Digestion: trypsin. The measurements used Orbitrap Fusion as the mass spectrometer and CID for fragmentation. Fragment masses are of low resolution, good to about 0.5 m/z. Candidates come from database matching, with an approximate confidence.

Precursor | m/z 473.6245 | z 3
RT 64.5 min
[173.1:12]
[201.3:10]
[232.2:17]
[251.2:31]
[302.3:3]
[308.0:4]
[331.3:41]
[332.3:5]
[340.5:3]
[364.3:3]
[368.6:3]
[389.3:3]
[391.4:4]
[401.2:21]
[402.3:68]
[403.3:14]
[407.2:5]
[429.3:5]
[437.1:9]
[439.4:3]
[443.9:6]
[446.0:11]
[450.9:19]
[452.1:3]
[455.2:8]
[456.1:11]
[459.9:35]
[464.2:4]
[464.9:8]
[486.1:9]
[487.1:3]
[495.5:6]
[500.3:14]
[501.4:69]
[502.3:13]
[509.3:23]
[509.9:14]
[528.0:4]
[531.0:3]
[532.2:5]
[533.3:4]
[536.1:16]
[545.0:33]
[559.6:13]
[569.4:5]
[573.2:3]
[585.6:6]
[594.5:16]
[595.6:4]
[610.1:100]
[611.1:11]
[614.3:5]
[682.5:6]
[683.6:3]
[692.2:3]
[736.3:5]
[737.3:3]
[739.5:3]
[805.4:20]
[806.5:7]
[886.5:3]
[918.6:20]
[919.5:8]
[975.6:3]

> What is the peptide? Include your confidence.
{"SLTFDKLIVAVGR": "high"}

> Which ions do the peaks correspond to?
232.2 is y2, 331.3 is y3, 402.3 is y4, 501.4 is y5, 251.2 is y5++, 364.3 is y7++, 486.1 is y9++, 559.6 is y10++, 610.1 is y11++, 302.3 is b3, 805.4 is b7, 918.6 is b8, 459.9 is b8++, 509.3 is b9++, 545.0 is b10++, 594.5 is b11++, 450.9 is b8-H2O++, 500.3 is b9-H2O++, 536.1 is b10-H2O++, 502.3 is y5 13C, 806.5 is b7 13C, 919.5 is b8 13C

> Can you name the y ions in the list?
y2, y3, y4, y5, y7, y9, y10 and y11.

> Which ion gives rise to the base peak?
It is y11++ at m/z 610.1: the last 11 residues (TFDKLIVAVGR), charge 2+.

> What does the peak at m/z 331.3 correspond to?
That peak, m/z 331.3, is y3: the last 3 residues (VGR), charge 1+.

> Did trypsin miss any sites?
1, on the C-terminal side of K6.